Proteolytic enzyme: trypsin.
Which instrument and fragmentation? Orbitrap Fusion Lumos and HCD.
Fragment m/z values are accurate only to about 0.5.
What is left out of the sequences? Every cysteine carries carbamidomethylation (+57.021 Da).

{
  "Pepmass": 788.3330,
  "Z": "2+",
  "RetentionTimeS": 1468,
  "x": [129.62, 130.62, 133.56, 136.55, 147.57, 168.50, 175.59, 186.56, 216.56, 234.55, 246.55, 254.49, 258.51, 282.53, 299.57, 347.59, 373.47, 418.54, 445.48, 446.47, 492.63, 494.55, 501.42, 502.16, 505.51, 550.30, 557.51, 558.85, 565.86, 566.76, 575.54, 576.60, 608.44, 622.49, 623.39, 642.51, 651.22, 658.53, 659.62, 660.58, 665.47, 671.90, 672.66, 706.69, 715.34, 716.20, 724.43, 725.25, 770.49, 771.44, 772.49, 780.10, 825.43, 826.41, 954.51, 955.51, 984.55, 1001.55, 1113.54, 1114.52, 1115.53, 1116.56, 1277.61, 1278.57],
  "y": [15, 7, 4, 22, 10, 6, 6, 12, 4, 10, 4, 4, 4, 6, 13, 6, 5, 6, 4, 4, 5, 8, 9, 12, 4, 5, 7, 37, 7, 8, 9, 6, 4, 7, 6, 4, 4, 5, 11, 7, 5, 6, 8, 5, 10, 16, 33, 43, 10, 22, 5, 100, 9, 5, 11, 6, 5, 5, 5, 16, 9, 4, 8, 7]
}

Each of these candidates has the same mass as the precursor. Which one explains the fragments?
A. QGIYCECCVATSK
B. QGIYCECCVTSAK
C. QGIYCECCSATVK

Result: C, QGIYCECCSATVK. How many b and y ions does each candidate match? 13 for A, 12 for B and 15 for C.

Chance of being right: 99%
Labelled peaks:
  505.51 y5
  622.49 b5
  665.47 y6
  724.43 y12²⁺
  825.43 y7
  826.41 y7 13C
  954.51 y8
  955.51 y8 13C
  1114.52 y9
  1115.53 y9 13C
  1277.61 y10
  1278.57 y10 13C